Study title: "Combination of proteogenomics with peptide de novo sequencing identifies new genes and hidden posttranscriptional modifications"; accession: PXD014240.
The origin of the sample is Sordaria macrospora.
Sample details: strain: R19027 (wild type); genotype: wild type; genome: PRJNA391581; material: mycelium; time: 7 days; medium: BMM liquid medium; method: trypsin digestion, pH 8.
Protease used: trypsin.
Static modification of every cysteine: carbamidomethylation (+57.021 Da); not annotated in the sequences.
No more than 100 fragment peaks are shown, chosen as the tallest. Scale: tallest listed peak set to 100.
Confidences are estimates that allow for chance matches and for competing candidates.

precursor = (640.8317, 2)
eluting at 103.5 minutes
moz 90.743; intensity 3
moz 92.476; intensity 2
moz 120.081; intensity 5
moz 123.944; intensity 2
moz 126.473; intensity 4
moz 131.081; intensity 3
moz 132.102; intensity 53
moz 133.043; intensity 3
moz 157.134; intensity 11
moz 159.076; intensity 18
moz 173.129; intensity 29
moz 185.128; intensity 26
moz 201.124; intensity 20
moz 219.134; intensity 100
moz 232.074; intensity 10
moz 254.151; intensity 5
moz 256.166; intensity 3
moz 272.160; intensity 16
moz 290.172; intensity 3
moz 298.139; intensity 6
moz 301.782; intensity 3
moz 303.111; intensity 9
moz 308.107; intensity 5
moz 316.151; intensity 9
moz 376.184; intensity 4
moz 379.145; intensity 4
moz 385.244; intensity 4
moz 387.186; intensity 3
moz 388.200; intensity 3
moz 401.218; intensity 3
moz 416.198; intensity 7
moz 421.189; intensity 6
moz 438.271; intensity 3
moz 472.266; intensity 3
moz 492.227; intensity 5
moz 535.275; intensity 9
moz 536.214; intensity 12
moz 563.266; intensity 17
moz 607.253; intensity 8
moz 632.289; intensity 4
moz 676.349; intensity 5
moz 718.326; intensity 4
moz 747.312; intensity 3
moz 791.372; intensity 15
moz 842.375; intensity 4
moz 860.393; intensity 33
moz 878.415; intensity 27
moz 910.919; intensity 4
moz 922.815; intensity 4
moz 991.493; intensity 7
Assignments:
132.102  y(1)
219.134  y(2)
290.172  y(3)
185.128  b(2)
256.166  b(3)
416.198  b(4)
563.266  b(5)
676.349  b(6)
791.372  b(7)
878.415  b(8)
991.493  b(9)
201.124  y(2)-H2O
272.160  y(3)-H2O
385.244  y(4)-H2O
860.393  b(8)-H2O
157.134  a(2)
388.200  a(4)
131.081  int. AS-CO
159.076  int. AS
232.074  int. AC
298.139  int. LDS-H2O
303.111  int. AAC
308.107  int. CF
316.151  int. LDS
376.184  int. FLD
379.145  int. ACF
387.186  int. DSLA
421.189  int. CFL
492.227  int. ACFL
120.081  Imm-F
133.043  Imm-C(cam)
Ranking:
1) LAACFLDSLASL (99%)
Elemental formula: C57H93N13O18S; Theoretical neutral mass: 1279.6482 Da; Bonds covered: 10 of 11; Measured neutral mass: 1279.649 Da